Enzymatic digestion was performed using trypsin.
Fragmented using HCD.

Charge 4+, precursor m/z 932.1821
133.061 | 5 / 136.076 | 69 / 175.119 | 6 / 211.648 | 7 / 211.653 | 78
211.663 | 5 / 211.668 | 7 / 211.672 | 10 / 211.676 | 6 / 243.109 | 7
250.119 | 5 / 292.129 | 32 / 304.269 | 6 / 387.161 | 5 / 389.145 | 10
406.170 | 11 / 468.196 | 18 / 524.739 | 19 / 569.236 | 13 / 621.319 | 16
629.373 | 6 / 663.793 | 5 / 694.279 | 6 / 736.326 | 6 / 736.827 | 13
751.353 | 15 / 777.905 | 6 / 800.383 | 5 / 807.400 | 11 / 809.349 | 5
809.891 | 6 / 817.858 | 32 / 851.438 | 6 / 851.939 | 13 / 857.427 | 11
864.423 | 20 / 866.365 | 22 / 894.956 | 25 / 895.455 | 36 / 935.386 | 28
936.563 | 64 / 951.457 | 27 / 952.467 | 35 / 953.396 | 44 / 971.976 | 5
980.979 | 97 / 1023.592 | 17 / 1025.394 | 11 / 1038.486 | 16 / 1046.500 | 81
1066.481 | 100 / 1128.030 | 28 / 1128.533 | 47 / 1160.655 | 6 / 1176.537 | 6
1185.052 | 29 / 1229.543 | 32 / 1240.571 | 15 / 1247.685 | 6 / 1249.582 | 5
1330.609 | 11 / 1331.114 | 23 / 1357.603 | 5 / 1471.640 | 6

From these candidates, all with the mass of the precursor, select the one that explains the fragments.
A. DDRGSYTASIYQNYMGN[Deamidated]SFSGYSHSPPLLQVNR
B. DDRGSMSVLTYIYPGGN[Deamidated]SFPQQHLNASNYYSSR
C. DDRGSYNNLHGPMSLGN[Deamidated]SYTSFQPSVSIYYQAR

It's A: DDRGSYTASIYQNYMGN[Deamidated]SFSGYSHSPPLLQVNR. Compare the matched b and y ions: 25 for A, 3 for B and 5 for C.

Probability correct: 0.99
Assigned peaks:
136.08 → Imm-Y
175.12 → y(1)
243.11 → internal-QN
292.13 → internal-YQ
387.16 → b(3)
406.17 → internal-YQN
468.20 → b(9)-18(2+)
524.74 → b(10)-18(2+)
569.24 → internal-YQNY
629.37 → y(5)
694.28 → b(6)
736.33 → b(13)(2+)
777.91 → y(14)(2+)
809.35 → b(14)-17(2+)
817.86 → b(14)(2+)
851.44 → y(15)(2+)
866.37 → b(8)
894.96 → y(16)(2+)
895.46 → y(16)(2+)+i
935.39 → b(9)-18
936.56 → y(8)
952.47 → y(17)(2+)
953.40 → b(9)
971.98 → y(18)-18(2+)
980.98 → y(18)(2+)
1023.59 → y(9)
1038.49 → a(10)
1046.50 → y(19)(2+)
1066.48 → b(10)
1128.03 → y(20)(2+)
1128.53 → y(20)(2+)+i
1160.66 → y(10)
1176.54 → y(21)-17(2+)
1185.05 → y(21)(2+)
1229.54 → b(11)
1240.57 → y(22)-17(2+)
1247.69 → y(11)
1330.61 → y(23)(2+)
1331.11 → y(23)(2+)+i
1357.60 → b(12)
1471.64 → b(13)